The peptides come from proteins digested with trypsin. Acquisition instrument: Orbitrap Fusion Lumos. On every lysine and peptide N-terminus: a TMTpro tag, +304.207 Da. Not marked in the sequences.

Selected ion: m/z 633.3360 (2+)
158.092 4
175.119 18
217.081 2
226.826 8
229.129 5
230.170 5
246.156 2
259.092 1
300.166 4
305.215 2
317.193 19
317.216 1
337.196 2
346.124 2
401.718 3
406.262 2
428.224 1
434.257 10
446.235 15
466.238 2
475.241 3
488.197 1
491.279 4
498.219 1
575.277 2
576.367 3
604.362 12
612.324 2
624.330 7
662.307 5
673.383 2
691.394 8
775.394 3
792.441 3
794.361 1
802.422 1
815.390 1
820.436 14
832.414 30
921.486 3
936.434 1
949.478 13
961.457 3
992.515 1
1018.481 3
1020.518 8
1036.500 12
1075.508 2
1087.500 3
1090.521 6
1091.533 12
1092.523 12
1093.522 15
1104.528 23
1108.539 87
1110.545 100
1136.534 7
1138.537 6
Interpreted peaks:
y1-NH3: 158.09
y1: 175.12
y2-NH3: 229.13
y2: 246.16
y3-NH3: 300.17
tag ion: 305.22
y3: 317.19
internal SEE: 346.12
a1: 406.26
y4-H2O: 428.22
b1: 434.26
y4: 446.24
b2: 491.28
y5: 575.28
a3: 576.37
b3: 604.36
parent-H2O^2: 624.33
y6: 662.31
b4-H2O: 673.38
b4: 691.39
y7: 775.39
a5: 792.44
b5-H2O: 802.42
y8-NH3: 815.39
b5: 820.44
y8: 832.41
a6: 921.49
b6: 949.48
a7: 992.52
b7: 1020.52
Best candidate: EGLSEEAAR [high, 99%]
PTMs: only the fixed ones; Formula: C46[13C]7H89N13[15N]2O20; Theoretical neutral mass: 1264.6584 Da; Precursor mass error: -0.7 ppm; Cleavages seen: 8 of 8; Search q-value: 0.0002; Residues the ladder does not order: none